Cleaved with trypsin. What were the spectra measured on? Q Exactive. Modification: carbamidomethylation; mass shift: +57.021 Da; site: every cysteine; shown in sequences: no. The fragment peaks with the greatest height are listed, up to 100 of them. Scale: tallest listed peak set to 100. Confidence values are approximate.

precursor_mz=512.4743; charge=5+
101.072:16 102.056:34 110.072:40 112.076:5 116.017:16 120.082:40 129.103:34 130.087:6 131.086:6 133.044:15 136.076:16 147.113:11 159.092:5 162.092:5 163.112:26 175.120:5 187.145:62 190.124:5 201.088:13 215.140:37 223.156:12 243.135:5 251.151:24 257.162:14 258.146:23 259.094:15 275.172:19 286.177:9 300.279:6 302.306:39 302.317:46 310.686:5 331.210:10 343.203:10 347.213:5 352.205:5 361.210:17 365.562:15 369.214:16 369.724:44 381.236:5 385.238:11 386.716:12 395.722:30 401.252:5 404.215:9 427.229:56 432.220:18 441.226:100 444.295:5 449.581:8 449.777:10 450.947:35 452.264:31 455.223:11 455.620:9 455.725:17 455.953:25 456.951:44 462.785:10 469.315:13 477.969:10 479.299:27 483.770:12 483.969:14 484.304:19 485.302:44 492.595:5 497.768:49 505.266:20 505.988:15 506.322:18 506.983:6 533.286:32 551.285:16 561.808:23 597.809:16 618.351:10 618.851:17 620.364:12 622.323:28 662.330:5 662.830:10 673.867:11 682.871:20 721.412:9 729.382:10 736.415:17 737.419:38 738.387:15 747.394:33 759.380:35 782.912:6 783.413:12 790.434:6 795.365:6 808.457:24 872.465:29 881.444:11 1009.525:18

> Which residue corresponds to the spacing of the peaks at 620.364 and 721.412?
The distance between the peaks is 101.048, which fits the residue mass of threonine (T), 101.048.

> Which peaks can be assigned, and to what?
147.113 -> y1 +K, 275.172 -> y2 +Q, 404.215 -> y3 +E, 551.285 -> y4 +F, 622.323 -> y5 +A, 759.380 -> y6 +H, 872.465 -> y7 +I, 1009.525 -> y8 +H, 505.266 -> y8²⁺, 561.808 -> y9²⁺ +L, 618.351 -> y10²⁺ +L, 682.871 -> y11²⁺ +E, 747.394 -> y12²⁺ +E, 782.912 -> y13²⁺ +A, 506.322 -> b4, 620.364 -> b5 +N, 310.686 -> b5²⁺, 721.412 -> b6 +T, 361.210 -> b6²⁺, 881.444 -> b7 +C, 441.226 -> b7²⁺, 497.768 -> b8²⁺ +L, 533.286 -> b9²⁺ +A, 597.809 -> b10²⁺ +E, 662.330 -> b11²⁺ +E, 129.103 -> y1-H2O, 130.087 -> y1-NH3, 257.162 -> y2-H2O, 258.146 -> y2-NH3, 673.867 -> y11-H2O²⁺, 738.387 -> y12-H2O²⁺, 352.205 -> b6-H2O²⁺, 432.220 -> b7-H2O²⁺, 101.072 -> imm Q, 102.056 -> imm E, 110.072 -> imm H, 120.082 -> imm F, 133.044 -> imm C(cam)

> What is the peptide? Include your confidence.
HRLVNTCLAEELLHIHAFEQK (99%)

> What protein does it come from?
BolA-like protein 2 (BOLA2B, A0ABI0NYX0), residues 53 to 73.

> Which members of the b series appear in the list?
b4, b5, b6, b7, b8, b9, b10 and b11.